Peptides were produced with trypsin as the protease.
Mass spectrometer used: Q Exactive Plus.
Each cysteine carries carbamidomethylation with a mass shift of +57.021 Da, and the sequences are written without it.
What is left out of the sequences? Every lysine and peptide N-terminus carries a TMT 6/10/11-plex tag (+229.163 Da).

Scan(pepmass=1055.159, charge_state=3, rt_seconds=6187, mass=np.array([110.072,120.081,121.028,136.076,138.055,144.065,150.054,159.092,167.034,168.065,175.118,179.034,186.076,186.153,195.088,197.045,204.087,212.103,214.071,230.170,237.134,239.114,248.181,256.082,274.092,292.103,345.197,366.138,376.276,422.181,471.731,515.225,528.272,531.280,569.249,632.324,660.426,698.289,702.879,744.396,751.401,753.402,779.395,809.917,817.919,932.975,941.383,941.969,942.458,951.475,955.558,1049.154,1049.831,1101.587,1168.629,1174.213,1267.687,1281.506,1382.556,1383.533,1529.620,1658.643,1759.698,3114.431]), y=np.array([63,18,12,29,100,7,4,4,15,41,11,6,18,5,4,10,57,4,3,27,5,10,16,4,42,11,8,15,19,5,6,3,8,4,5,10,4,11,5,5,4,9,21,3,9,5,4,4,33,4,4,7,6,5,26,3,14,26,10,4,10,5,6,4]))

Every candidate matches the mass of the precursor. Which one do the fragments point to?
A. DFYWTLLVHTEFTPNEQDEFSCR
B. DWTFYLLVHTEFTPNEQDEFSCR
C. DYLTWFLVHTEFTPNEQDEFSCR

(B)
b and y ions matched to peaks: 18 for A, 21 for B and 17 for C.

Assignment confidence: 99%
Peak identities: 175.118 (y1) | 422.181 (y3) | 569.249 (y4) | 698.289 (y5) | 941.383 (y7) | 1281.506 (y10) | 1382.556 (y11) | 1529.620 (y12) | 1658.643 (y13) | 1759.698 (y14) | 345.197 (b1) | 531.280 (b2) | 632.324 (b3) | 779.395 (b4) | 942.458 (b5) | 1168.629 (b7) | 1267.687 (b8) | 702.879 (b9^2) | 753.402 (b10^2) | 817.919 (b11^2) | 941.969 (b13^2) | 744.396 (b10-H2O^2) | 932.975 (b13-H2O^2) | 1049.154 (parent-H2O^3) | 212.103 (int(PN)) | 237.134 (int(VH)) | 239.114 (int(HT)) | 515.225 (int(HTEF)) | 110.072 (Imm-H) | 120.081 (Imm-F) | 136.076 (Imm-Y) | 159.092 (Imm-W) | 230.170 (intact tag)